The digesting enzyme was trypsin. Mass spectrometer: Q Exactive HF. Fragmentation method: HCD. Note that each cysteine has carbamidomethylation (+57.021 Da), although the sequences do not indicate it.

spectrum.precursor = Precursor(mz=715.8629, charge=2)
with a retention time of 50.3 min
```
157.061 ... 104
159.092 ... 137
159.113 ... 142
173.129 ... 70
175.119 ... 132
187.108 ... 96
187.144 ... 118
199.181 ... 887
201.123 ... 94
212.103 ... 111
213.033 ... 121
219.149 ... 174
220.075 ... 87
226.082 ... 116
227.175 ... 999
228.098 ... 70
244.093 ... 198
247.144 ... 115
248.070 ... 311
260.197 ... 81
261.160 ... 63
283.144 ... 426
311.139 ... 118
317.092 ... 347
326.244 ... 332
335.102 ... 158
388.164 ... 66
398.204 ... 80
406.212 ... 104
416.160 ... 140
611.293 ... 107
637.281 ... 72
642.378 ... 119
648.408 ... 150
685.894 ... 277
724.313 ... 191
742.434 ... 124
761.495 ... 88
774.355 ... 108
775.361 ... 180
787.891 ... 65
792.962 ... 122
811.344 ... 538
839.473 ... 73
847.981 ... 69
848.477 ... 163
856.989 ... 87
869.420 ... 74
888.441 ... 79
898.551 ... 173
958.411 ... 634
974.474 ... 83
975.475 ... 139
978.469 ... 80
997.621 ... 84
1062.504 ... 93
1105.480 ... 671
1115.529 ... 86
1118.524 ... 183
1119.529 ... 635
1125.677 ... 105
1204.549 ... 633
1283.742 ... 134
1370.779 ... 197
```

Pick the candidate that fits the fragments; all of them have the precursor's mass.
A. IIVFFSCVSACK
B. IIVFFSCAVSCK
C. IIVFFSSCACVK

The answer is C, IIVFFSSCACVK. Matched ions (b and y): 7 for A, 7 for B and 9 for C.

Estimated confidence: near certain, 99%
Interpreted peaks:
- 199.181: a2
- 219.149: internal-VF-28
- 227.175: b2
- 247.144: internal-VF
- 326.244: b3
- 406.212: y3
- 637.281: y5
- 724.313: y6
- 811.344: y7
- 958.411: y8
- 1105.480: y9
- 1204.549: y10
Likely also present: SCSVQTISGTGAVHLGALFIK, 3+, precursor 716.05. Ions: b2 248.070, y2 260.197, b3 335.102, y6 648.408, y7 761.495, y8 898.551, y9 997.621, y11 1125.677, y13 1283.742, y14 1370.779